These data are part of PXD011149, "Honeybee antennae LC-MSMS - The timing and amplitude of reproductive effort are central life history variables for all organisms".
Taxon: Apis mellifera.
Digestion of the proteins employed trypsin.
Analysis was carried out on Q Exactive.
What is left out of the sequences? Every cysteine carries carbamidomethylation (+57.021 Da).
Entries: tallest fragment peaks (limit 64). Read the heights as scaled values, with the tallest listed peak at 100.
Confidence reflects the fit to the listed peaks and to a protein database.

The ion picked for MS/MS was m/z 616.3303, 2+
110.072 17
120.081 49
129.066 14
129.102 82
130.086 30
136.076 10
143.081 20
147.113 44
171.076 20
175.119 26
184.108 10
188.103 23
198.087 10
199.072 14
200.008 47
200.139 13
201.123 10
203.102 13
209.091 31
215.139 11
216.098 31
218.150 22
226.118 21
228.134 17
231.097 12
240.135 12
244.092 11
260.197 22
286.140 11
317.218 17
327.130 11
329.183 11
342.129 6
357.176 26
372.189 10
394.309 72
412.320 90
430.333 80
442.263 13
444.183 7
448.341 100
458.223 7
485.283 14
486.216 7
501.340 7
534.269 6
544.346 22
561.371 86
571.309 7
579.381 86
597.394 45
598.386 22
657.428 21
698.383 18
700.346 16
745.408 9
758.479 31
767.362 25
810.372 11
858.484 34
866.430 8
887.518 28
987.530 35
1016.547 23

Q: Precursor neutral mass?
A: Result 1230.646 Da; calc: (m/z − 1.00728) × 2.

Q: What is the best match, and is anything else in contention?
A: NTEETLNLVAK (firm, 99%)

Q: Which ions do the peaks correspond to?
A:
m/z 129.102: y1-H2O
m/z 130.086: y1-NH3
m/z 147.113: y1
m/z 188.103: a2
m/z 198.087: b2-H2O
m/z 199.072: b2-NH3
m/z 200.139: y2-H2O
m/z 201.123: y2-NH3
m/z 216.098: b2
m/z 218.150: y2
m/z 317.218: y3
m/z 327.130: b3-H2O
m/z 329.183: internal TLN
m/z 442.263: internal TLNL
m/z 458.223: internal ETLN
m/z 544.346: y5
m/z 657.428: y6
m/z 758.479: y7
m/z 887.518: y8

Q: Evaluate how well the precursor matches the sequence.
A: The deviation from the calculated m/z of 616.3301 is +0.4 ppm.

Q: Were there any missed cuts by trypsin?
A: No site was missed.